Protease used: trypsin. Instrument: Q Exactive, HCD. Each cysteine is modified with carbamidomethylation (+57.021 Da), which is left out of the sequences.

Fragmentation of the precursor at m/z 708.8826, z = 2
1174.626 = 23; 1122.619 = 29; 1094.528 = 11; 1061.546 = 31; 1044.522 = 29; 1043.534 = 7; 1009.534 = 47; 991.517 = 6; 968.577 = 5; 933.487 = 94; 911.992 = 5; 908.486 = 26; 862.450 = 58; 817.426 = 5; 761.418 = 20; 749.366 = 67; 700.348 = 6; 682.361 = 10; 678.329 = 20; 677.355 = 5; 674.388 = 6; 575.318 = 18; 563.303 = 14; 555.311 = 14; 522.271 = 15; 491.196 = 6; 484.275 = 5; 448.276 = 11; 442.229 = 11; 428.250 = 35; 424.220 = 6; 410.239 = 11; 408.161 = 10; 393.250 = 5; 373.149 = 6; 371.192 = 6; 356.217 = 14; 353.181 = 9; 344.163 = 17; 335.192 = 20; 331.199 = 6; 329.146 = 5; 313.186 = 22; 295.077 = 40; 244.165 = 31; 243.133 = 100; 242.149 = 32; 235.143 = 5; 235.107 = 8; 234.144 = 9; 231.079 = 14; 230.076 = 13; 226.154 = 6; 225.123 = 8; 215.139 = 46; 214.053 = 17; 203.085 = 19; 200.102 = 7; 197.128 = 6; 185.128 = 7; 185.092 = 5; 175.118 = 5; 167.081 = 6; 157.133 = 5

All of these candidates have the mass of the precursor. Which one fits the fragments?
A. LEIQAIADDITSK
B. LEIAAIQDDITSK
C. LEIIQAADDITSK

Best fit: A
b and y ions matched to peaks: 14 for A, 9 for B and 10 for C.

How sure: high, 99%
Annotated peaks: y_2 = 234.144, y_3 = 335.192, y_4 = 448.276, y_5 = 563.303, y_6 = 678.329, y_7 = 749.366, y_8 = 862.450, y_9 = 933.487, y_10 = 1061.546, y_11 = 1174.626, b_2 = 243.133, b_3 = 356.217, b_4 = 484.275, b_5 = 555.311, y_10-H2O = 1043.534, y_10-NH3 = 1044.522, y_10-H2O++ = 522.271, b_2-H2O = 225.123, a_2 = 215.139, AI-CO internal = 157.133, AI internal = 185.128, QA internal = 200.102, IQ internal = 242.149, IQA internal = 313.186, EIQ-H2O internal = 353.181, EIQ internal = 371.192, EIQA internal = 442.229
Likely co-fragmented peptide: M(+15.99)M(+15.99)LTFSVFPSPK [z=2] - y_2 = 244.165, b_2 = 295.077, y_3 = 331.199, b_3 = 408.161, y_4 = 428.250, y_5 = 575.318, y_6 = 674.388, y_7 = 761.418, y_8 = 908.486, y_9 = 1009.534, y_10 = 1122.619